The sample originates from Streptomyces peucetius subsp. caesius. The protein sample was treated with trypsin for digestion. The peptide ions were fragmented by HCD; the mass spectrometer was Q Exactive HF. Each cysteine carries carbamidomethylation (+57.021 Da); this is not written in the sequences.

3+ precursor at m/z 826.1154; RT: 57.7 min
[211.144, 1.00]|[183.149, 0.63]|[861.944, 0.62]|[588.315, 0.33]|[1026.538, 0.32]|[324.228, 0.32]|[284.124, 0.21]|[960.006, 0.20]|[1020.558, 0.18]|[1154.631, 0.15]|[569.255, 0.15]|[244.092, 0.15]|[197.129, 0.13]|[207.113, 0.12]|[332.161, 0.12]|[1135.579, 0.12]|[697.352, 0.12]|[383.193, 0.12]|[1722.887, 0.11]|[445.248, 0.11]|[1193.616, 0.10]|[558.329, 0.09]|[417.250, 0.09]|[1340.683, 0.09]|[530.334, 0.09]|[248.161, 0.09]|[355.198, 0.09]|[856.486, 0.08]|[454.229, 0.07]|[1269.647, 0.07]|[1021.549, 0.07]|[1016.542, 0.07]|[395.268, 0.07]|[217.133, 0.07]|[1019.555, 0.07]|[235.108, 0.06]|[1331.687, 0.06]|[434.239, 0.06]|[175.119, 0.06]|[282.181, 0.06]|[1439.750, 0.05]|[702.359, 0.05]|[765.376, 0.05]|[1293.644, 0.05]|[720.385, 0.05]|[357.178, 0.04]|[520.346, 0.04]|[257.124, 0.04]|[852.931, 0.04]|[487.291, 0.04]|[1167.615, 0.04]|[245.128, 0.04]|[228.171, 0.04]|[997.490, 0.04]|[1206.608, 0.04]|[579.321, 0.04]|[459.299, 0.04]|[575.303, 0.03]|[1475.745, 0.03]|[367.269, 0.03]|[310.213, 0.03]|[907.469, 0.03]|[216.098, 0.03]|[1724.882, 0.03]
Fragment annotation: y2 +TK at 248.161; y3 +W at 434.239; y5 +PG at 588.315; y6 +N at 702.359; y9 +PNL at 1026.538; y10 +K at 1154.631; y11 +D at 1269.647; y12 +A at 1340.683; y13 +V at 1439.750; y13²⁺ at 720.385; y16 +PAD at 1722.887; y16²⁺ at 861.944; y18²⁺ +PV at 960.006; y19²⁺ +L at 1016.542; b2 +YA at 235.108; b3 +P at 332.161; b4 +L at 445.248; b5 +L at 558.329; y16-H2O²⁺ at 852.931; b10-H2O at 1019.555; a2 at 207.113; a4 at 417.250; a5 at 530.334; int(APL) at 282.181; int(PAD) at 284.124; int(LPV) at 310.213; int(PLL) at 324.228; int(ADVA) at 357.178; int(VPAD) at 383.193; int(APLL) at 395.268; int(PADVA) at 454.229; int(PLLPV) at 520.346; int(PADVAD) at 569.255
Possible peptides:
1. YAPLLPVPADVADKPNLNPGWTK: confident
Mods: none
Molecular formula: C116H178N28O32
Calculated mass: 2475.3162 Da
Matched intensity: 55%
Bond coverage: 14 of 22
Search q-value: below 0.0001
Order not fixed by the main ion series: Y1-A2, P6-V7, P8-D10, P15-L17, P19-G20, T22-K23